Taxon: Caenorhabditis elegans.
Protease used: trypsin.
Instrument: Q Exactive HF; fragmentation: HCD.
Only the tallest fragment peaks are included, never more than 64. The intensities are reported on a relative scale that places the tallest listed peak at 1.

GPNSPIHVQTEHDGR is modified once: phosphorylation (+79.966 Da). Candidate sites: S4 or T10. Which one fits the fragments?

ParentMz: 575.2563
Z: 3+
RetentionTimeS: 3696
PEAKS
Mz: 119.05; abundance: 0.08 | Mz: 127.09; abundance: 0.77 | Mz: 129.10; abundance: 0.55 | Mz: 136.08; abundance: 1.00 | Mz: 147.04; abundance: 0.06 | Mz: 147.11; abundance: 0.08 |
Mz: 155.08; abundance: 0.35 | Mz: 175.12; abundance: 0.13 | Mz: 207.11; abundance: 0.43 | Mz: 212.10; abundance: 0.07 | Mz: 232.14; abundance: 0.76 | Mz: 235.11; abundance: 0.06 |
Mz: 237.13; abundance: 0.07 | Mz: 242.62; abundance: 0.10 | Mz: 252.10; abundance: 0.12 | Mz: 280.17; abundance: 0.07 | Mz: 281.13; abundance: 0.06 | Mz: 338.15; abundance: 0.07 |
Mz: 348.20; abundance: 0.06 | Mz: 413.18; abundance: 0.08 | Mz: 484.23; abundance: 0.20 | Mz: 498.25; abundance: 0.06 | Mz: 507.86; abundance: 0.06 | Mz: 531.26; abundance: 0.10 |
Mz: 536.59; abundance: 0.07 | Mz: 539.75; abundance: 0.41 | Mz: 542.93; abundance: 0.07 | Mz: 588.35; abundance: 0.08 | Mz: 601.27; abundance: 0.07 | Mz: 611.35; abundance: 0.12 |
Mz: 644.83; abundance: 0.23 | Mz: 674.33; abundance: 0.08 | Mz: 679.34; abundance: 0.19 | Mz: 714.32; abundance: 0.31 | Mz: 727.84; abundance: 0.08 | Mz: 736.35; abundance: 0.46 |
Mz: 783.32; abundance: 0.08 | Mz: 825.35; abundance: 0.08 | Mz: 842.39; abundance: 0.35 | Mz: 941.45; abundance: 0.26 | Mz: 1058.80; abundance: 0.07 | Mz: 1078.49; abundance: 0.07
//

Take y9++ at 539.75, y6+ at 714.32 and y7+ at 842.39: this evidence fits S4 and not T10. The site is S4: GPNS(+79.97)PIHVQTEHDGR.

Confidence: secure, 99%
Assigned peaks: 175.12 y1+, 232.14 y2+, 484.23 y4+, 242.62 y4++, 714.32 y6+, 842.39 y7+, 941.45 y8+, 1078.49 y9+, 539.75 y9++, 644.83 y11++, 155.08 b2+, 783.32 b7+, 825.35 y7-NH3+, 413.18 y7-NH3++, 679.34 y12-H3PO4++, 736.35 y13-H3PO4++, 252.10 b3-NH3+, 338.15 b4-H3PO4+, 127.09 a2+, 212.10 internal-PN, 237.13 internal-HV, 348.20 internal-PIH